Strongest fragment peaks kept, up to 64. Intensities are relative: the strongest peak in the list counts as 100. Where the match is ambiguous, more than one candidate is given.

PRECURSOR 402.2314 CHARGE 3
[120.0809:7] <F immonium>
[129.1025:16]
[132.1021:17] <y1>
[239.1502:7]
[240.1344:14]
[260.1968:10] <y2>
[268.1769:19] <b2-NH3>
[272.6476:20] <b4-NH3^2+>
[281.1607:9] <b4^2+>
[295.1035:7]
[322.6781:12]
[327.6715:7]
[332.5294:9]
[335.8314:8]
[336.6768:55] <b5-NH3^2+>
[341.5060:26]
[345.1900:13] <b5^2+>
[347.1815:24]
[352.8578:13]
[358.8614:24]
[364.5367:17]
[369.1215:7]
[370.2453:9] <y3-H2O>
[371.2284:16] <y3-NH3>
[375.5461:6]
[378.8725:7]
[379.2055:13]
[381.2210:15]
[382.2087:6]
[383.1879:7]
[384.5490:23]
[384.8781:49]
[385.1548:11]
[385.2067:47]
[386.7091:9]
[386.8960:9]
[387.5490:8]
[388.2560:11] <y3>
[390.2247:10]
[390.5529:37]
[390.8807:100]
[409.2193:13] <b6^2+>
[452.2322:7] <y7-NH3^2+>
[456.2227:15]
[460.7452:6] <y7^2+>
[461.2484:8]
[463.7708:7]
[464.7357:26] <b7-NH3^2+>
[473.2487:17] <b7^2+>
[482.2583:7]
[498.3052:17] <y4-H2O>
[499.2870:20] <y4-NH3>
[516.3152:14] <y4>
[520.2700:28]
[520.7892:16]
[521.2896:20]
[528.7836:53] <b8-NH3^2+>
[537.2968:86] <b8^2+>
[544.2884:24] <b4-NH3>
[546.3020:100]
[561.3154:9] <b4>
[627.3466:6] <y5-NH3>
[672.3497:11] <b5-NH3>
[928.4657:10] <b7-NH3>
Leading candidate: KRFEQQQKL (confidence 0.99)
Chemical formula: C53H89N17O15
Calculated mass: 1203.6724 Da
Matched intensity: 40%
Organism: Homo sapiens
Residues the ladder does not order: K1-R2, F3-E4

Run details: The analysed material came from Homo sapiens. Recorded for this sample: material: CD34-enriched hematopoietic progenitor cells from mobilized blood; clinical group: benign (no hematological malignancy); extract: HLA class I peptides (W6/32 immunoaffinity); method: nano-LC-MS/MS, Orbitrap Fusion Lumos, CID, positive. The peptides went into the measurement without being digested by a protease. Fragmentation type: CID.